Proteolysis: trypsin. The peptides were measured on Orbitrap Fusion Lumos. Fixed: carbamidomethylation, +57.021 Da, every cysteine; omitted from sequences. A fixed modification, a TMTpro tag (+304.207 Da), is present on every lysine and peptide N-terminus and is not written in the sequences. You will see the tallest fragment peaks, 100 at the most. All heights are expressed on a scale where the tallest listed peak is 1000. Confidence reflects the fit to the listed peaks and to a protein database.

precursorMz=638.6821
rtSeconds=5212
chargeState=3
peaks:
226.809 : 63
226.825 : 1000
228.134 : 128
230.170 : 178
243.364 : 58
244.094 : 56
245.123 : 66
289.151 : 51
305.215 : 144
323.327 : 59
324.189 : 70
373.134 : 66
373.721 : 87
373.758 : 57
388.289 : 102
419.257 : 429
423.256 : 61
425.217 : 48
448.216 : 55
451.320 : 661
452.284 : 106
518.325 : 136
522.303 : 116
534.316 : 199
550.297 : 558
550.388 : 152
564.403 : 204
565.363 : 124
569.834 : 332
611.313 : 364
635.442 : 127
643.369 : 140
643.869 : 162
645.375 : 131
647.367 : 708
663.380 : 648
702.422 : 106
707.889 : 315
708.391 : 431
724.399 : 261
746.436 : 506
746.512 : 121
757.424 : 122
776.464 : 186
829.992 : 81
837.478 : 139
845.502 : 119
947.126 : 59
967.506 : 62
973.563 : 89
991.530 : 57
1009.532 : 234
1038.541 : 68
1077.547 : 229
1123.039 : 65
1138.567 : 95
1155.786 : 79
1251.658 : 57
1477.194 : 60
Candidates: {"NMLLEGDLLSVYSR": 0.99}
Chemical formula: C78[13C]7H141N19[15N]2O26S
Calculated monoisotopic mass: 1913.0253 Da
Precursor error: -0.4 ppm
Explained intensity: 34%
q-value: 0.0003
Order not fixed by the main ion series: G6-D7, S10-V11, Y12-R14
Peak identities: y2-NH3 at 245.123 | intact tag at 305.215 | b1 at 419.257 | y3 at 425.217 | a2 at 522.303 | b2 at 550.297 | y5 at 611.313 | b3-H2O at 645.375 | b3 at 663.380 | y6 at 724.399 | b4 at 776.464 | y7 at 837.478 | y9-H2O at 991.530 | y9 at 1009.532 | b7 at 1077.547 | y10 at 1138.567 | y11 at 1251.658